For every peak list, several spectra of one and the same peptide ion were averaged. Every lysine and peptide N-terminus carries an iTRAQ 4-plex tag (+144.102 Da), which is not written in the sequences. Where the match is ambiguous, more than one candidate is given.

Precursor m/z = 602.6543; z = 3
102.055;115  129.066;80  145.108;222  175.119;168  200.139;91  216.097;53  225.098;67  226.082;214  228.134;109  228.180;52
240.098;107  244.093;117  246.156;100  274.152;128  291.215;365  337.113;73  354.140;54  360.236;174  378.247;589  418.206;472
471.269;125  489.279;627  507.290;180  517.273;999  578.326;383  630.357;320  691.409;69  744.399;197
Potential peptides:
1. ESGVINEQNLAESK (prob. 99%)
PTMs: only the fixed ones
Molecular formula: C70[13C]6H128N20[15N]2O28
Calculated monoisotopic mass: 1804.9410 Da
Intensity explained: 88%
Bonds covered: 10 of 13
From protein: ATP synthase subunit beta, chloroplastic (atpB, P19366)
Protein positions: 218-231
Protein's organism: Arabidopsis thaliana
Explained peaks: 102.055 imm. E, 145.108 cleaved tag, 200.139 int IN-CO, 216.097 int NE-CO, 226.082 int NE-H2O, 228.134 int IN, 244.093 int NE, 246.156 a1, 274.152 b1, 291.215 y1, 360.236 y2-H2O, 378.247 y2, 418.206 b3, 489.279 y3-H2O, 507.290 y3, 517.273 b4, 578.326 y4, 630.357 b5, 691.409 y5, 744.399 b6

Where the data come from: Taxonomy: Arabidopsis thaliana. For these spectra the fragmentation method was HCD.